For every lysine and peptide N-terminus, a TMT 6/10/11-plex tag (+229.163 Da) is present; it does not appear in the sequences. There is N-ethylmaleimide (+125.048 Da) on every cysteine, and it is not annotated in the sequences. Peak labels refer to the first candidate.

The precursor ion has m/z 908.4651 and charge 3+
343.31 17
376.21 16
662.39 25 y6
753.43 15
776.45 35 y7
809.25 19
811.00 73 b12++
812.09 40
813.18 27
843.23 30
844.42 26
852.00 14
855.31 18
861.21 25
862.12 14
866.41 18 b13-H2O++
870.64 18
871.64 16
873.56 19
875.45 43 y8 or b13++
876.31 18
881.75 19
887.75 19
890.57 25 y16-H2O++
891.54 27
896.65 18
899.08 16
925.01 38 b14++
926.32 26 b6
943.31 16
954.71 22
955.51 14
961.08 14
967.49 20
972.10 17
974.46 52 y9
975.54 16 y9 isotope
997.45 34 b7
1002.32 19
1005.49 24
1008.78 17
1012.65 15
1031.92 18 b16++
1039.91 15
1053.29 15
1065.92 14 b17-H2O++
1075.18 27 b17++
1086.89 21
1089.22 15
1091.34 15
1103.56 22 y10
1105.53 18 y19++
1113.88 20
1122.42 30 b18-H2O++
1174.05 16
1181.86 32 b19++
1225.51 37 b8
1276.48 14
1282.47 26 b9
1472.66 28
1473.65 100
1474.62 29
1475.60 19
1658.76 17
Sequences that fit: {"NGLACLACGPQLEVVNSLTGER": "99%"}
Chemical formula: C113[13C]4H192N31[15N]O38S2
Explained intensity: 39%
Backbone bonds with an ion: 12 of 21
Protein: Protein ELYS (Ahctf1, Q8CJF7)
Residues: 43-64
Taxon: Mus musculus
Measured neutral mass: 2722.373 Da

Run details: Species sampled: Mus musculus. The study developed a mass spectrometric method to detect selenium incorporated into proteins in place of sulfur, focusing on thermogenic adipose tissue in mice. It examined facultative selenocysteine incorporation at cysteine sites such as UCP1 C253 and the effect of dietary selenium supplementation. Digestion was done with trypsin. Spectra were recorded on LTQ Orbitrap Velos using CID fragmentation. Fragment tolerance: 0.5 m/z.